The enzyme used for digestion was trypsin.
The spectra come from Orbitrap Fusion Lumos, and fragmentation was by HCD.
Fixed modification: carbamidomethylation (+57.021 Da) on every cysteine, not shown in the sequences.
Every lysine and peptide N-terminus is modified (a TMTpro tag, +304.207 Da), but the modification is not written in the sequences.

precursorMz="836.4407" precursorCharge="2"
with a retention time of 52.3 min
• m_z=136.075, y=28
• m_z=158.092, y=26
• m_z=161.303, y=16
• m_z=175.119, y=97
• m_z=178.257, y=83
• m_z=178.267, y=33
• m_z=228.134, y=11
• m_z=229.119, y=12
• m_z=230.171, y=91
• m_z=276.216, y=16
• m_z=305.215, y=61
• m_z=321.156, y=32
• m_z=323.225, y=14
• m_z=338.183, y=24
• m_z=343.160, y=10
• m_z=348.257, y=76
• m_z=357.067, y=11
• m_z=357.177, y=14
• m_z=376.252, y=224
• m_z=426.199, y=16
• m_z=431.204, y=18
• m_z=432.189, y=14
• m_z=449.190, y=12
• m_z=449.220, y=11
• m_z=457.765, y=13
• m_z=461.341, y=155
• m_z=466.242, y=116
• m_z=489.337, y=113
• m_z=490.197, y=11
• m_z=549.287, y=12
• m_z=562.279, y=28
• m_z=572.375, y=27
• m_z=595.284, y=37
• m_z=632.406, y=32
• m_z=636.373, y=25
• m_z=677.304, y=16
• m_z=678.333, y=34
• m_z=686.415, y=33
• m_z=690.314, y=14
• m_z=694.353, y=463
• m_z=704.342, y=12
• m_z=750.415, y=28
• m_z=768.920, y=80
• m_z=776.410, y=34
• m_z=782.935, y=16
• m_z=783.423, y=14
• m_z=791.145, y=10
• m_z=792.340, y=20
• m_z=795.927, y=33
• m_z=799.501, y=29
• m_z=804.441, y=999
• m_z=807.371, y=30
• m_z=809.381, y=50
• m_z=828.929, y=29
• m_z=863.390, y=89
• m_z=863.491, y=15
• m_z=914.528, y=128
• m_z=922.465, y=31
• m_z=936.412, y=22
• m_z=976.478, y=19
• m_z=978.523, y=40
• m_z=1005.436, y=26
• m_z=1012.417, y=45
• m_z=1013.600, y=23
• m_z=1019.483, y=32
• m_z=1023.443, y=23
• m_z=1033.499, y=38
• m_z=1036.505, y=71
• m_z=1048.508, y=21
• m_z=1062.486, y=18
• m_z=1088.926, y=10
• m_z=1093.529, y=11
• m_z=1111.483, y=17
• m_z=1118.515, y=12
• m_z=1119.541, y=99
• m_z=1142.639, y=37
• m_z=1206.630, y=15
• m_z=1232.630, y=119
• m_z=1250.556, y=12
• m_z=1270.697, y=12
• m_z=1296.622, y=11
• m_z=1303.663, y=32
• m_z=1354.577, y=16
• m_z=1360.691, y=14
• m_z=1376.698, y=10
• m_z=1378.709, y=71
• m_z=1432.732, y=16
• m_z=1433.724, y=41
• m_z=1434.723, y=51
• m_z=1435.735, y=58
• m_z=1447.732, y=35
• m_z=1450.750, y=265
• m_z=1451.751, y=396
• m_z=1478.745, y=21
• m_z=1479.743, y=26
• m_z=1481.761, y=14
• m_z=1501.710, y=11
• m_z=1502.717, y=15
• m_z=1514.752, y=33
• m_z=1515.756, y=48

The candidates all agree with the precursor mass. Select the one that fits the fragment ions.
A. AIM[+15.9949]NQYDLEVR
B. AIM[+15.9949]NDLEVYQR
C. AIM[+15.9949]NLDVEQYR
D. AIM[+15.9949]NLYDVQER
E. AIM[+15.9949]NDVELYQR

Option C: AIM[+15.9949]NLDVEQYR.

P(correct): 99%
Assignments:
804.441 → precursor-64(2+)
694.353 → y5
376.252 → b1
461.341 → a2
914.528 → b6-64
1232.630 → y10-64
466.242 → y3
489.337 → b2
1119.541 → y9-64
175.119 → y1
348.257 → a1
1036.505 → y8
305.215 → tag ion
809.381 → y6
978.523 → b6
595.284 → y4
1142.639 → b8-64
686.415 → b4-64
1019.483 → y8-17
321.156 → y2-17
922.465 → y7
799.501 → b5-64
750.415 → b4
136.075 → Imm-Y
572.375 → b3-64
158.092 → y1-17
1479.743 → b10-18
636.373 → b3
338.183 → y2
1013.600 → b7-64
1206.630 → b8
357.177 → int(VEQ)
1270.697 → b9-64
449.220 → y3-17
490.197 → int(M[+15.9949]NLD)
1296.622 → y10
343.160 → int(NLD)